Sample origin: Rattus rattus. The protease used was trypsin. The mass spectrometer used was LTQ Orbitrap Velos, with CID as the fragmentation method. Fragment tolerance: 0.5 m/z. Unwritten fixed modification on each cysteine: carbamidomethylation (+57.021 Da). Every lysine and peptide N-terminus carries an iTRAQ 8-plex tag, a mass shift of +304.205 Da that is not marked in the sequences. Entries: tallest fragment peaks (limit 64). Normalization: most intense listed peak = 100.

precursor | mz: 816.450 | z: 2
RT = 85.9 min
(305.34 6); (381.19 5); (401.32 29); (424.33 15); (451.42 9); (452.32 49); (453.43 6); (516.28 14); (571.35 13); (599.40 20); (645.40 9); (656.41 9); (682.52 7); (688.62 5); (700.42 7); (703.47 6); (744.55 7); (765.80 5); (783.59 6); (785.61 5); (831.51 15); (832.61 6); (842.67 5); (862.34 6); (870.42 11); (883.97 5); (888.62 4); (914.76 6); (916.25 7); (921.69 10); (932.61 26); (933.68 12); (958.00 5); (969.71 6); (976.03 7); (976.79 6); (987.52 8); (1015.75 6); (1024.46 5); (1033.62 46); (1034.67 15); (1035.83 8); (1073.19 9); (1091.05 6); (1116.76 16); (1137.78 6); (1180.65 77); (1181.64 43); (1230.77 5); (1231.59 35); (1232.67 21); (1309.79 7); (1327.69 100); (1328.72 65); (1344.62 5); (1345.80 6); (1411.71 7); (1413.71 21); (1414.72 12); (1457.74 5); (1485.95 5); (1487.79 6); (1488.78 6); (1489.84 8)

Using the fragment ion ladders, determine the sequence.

Neutral precursor mass: 1630.885 Da, from m/z 816.450 at charge 2+.

y fragments, read from the C-terminus, starting with one water and one proton (19.018):
y(n) 401.32: +382.30 = residues not identified by this step
y(n) 516.28: +114.96 = D
y(n) 645.40: +129.12 = E
y(n) 744.55: +99.15 = V
y(n) 831.51: +86.96 = S
y(n) 932.61: +101.10 = T
y(n) 1033.62: +101.01 = T
y(n) 1180.65: +147.03 = F
From the last y ion to the whole peptide (MH+): 451.24 = F with the terminal +304.21

The b-ion series, read from the N-terminus, with a start of 1.007 (one proton):
b1 452.32: +451.31 = F with the terminal +304.21
b2 599.40: +147.08 = F
b3 700.42: +101.02 = T
b5 888.62: +188.20 = a gap (could be G + M, or S + T, in either order)
b6 987.52: +98.90 = V
b7 1116.76: +129.24 = E
b8 1231.59: +114.83 = D
b9 1344.62: +113.03 = L/I
b10 1457.74: +113.12 = L/I
Interval from the last b ion to the full peptide (MH+ less H2O): 156.14 = R

The matching sequence is FFTTSVEDLLR, which has a calculated mass of 1630.887 Da. The masses do not tell L from I, so that choice is not read from the ladders.

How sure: very high
Matched peaks:
- 401.32: y3
- 424.33: a1
- 452.32: b1
- 453.43: b1 13C
- 516.28: y4
- 571.35: a2
- 599.40: b2
- 645.40: y5
- 682.52: b3-H2O
- 700.42: b3
- 744.55: y6
- 783.59: b4-H2O
- 831.51: y7
- 832.61: y7 13C
- 870.42: b5-H2O
- 888.62: b5
- 932.61: y8
- 933.68: y8 13C
- 969.71: b6-H2O
- 987.52: b6
- 1033.62: y9
- 1034.67: y9 13C
- 1116.76: b7
- 1180.65: y10
- 1181.64: y10 13C
- 1231.59: b8
- 1232.67: b8 13C
- 1344.62: b9
- 1457.74: b10